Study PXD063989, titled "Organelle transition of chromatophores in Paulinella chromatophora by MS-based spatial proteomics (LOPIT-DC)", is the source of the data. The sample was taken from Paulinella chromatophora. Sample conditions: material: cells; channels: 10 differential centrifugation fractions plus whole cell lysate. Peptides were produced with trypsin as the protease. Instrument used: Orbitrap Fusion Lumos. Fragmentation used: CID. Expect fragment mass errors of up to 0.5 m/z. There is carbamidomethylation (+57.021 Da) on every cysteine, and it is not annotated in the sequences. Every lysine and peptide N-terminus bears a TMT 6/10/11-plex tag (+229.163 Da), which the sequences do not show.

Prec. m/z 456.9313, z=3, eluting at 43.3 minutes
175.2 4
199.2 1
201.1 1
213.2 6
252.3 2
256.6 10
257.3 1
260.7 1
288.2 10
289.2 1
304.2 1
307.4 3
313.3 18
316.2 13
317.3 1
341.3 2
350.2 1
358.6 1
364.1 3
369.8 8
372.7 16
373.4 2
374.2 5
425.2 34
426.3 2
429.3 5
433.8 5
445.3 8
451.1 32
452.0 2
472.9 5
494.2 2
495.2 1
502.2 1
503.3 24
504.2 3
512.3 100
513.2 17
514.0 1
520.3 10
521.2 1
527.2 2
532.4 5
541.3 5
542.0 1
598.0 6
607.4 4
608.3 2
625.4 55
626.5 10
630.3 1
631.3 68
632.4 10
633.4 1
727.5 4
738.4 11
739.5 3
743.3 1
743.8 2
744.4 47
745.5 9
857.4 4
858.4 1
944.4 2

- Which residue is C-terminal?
  Arginine, written R.

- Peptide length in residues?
  Residue count: 10.

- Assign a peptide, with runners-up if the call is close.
  SGEQLLSHLR - 99%

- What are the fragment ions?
  512.3 is y4; 631.3 is b4; 625.4 is y5; 744.4 is b5; 425.2 is y3; 451.1 is precursor-H2O 3+; 503.3 is b3; 313.3 is y5 2+; 513.2 is y4 isotope; 372.7 is b5 2+; 316.2 is b4 2+; 738.4 is y6; 288.2 is y2; 626.5 is y5 isotope; 632.4 is b4 isotope; 256.6 is y4 2+; 745.5 is b5 isotope; 369.8 is y6 2+; 213.2 is y3 2+; 598.0 is b9 2+; 429.3 is b6 2+; 374.2 is b2; 472.9 is b7 2+; 433.8 is y7 2+; 532.4 is b8-H2O 2+; 541.3 is b8 2+; 857.4 is b6; 175.2 is y1; 607.4 is y5-H2O; 504.2 is b3 isotope; 739.5 is y6 isotope; 426.3 is y3 isotope; 944.4 is b7; 608.3 is y5-H2O isotope; 858.4 is b6 isotope

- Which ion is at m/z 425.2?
  That's y3 at m/z 425.2, in other words the last 3 residues (HLR), charge 1+.

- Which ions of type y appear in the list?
  y1, y2, y3, y4, y5, y6 and y7.

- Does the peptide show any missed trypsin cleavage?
  There are none.

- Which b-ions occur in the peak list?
  b2, b3, b4, b5, b6, b7, b8 and b9.